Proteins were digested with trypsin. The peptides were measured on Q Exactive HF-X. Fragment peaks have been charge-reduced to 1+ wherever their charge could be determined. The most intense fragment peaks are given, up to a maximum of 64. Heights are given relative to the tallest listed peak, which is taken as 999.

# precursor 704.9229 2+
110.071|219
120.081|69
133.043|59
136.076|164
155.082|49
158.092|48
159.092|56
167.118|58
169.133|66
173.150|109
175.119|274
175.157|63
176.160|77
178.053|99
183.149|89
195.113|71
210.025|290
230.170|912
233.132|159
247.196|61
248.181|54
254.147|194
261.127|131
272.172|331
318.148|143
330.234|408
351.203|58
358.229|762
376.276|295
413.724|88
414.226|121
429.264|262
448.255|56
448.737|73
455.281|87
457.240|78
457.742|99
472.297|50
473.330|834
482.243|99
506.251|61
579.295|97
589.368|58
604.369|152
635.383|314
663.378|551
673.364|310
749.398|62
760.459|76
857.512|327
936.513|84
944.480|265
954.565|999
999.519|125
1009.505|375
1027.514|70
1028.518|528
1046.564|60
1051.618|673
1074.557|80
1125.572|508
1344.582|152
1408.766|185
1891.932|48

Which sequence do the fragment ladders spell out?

Given a precursor m/z of 704.9229 and a charge of 2+, the neutral mass equals 1407.831 Da.

Take water plus a proton (19.018) as the start and read the y series from the C-terminus:
y1 376.276: +357.258 = K(+229.16)
y2 473.330: +97.054 = P
y3 604.369: +131.039 = M
y? 760.459: +156.090 = possibly R, or G + V (order not shown)
y? 857.512: +97.053 = P
y? 954.565: +97.053 = P
y? 1051.618: +97.053 = P
Last y ion to MH+: 357.22 = Q with the terminal +229.16

Beginning at a proton (1.007), read the b ions from the N-terminus:
b1 358.229: +357.222 = Q with the terminal +229.16
b2 455.281: +97.052 = P
b? 936.513: +481.232 = residues not identified by this step
Step from the final b ion to the whole peptide (MH+ - H2O): 454.31 = possibly K(+229.16) + P (order not shown)

That gives (+229.16)-QPPP{156.090}MPK(+229.16); these steps do not settle the rest.

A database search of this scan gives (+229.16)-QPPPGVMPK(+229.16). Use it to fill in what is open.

GV weighs 156.090, for the gap of 156.090.
The peptide's calculated mass is 1407.831 Da.

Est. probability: 99%
Fragment annotation: 230.170 [tag ion], 330.234 [a1], 351.203 [int PPGV], 358.229 [b1], 376.276 [y1], 429.264 [y6^2], 448.255 [int PPPGV], 455.281 [b2], 473.330 [y2], 482.243 [int PPGVM], 579.295 [int PPPGVM], 604.369 [y3], 760.459 [y5], 857.512 [y6], 936.513 [b7], 954.565 [y7], 1051.618 [y8]